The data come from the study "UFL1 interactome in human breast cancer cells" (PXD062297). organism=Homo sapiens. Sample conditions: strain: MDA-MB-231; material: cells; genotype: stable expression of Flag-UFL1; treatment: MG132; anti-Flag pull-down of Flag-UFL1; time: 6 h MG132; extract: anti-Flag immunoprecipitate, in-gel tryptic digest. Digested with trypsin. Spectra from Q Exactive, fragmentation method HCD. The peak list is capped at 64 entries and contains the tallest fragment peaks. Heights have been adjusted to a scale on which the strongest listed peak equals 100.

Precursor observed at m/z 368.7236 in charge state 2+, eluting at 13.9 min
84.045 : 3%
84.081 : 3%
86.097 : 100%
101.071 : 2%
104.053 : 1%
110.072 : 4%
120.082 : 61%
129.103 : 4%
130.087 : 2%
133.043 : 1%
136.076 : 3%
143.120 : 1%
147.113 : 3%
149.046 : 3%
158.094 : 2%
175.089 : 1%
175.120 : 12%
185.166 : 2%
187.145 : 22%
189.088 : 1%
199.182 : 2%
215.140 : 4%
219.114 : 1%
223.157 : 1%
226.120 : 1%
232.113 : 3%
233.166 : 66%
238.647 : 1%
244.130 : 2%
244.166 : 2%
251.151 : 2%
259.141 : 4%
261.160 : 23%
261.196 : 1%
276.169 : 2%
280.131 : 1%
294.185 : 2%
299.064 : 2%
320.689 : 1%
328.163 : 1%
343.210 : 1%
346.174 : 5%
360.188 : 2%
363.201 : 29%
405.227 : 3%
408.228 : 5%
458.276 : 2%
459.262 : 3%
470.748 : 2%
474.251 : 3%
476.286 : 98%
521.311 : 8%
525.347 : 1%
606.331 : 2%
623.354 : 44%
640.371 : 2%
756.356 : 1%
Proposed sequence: LSKFGGK - 0.70
Precursor neutral mass: 735.433 Da
Ion assignments:
86.10  immonium L/I
476.29  b4
120.08  immonium F
623.35  y6
261.16  y3
408.23  y4
129.10  y1-H2O
147.11  y1
84.08  immonium K-NH3
459.26  b4-NH3
458.28  b4-H2O
276.17  internal-KF
130.09  y1-NH3
244.13  y3-NH3
606.33  y6-NH3
238.65  b4^2